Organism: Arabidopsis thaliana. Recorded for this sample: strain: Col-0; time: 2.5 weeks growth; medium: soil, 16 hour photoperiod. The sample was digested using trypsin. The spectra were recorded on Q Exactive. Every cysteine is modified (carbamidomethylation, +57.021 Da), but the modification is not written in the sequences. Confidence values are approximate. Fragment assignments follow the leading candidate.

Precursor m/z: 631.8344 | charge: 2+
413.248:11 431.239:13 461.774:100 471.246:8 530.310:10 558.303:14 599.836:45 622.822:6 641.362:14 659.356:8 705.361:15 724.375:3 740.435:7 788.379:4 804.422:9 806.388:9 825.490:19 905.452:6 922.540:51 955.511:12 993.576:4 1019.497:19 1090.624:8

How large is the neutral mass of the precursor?
The calculation (m/z − 1.00728) × 2 returns 1261.654 Da.

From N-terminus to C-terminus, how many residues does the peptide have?
11 amino acid residues.

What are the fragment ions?
705.361 y6+, 804.422 y7+ +V, 471.246 y8++ +H, 558.303 b5+, 659.356 b6+ +T, 806.388 b7+ +M[Oxidation], 905.452 b8+ +V, 1019.497 b9+ +N, 641.362 y6-CH4SO+, 740.435 y7-CH4SO+, 788.379 b7-H2O+, 530.310 a5+, 599.836 parent-CH4SO++, 622.822 parent-H2O++

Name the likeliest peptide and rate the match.
[Gln->pyro-Glu]-QPLHVTM[Oxidation]VNPK
Estimated confidence: very high, 99%

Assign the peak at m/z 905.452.
Peak at m/z 905.452, assigned b8+: the first 8 residues (QPLHVTMV), charge 1+.